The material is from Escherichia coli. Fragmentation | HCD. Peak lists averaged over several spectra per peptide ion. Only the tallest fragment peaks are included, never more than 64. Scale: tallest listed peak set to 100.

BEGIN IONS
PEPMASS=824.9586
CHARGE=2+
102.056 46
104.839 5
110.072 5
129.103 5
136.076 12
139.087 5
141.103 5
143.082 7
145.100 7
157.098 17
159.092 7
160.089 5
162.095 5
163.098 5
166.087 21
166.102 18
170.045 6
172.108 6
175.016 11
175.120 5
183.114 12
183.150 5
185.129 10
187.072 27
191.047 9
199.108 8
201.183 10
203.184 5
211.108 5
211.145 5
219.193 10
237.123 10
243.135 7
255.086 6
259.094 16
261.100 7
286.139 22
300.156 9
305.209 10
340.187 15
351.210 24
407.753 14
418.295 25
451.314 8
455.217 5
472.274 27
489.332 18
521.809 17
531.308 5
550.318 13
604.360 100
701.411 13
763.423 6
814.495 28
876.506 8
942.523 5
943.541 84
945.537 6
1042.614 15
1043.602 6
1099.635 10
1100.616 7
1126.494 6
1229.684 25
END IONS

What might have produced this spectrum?
(itraq8)-LADPLEVGELAAF 99%

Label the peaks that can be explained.
- E immonium, 102.056
- y1, 166.087
- y2, 237.123
- internal-EVG, 286.139
- internal-GEL, 300.156
- whole tag, 305.209
- internal-PLE, 340.187
- b1, 418.295
- internal-DPLE, 455.217
- b2, 489.332
- b3, 604.360
- b4, 701.411
- b5, 814.495
- b6, 943.541
- b7, 1042.614
- b7 iso1, 1043.602
- b8, 1099.635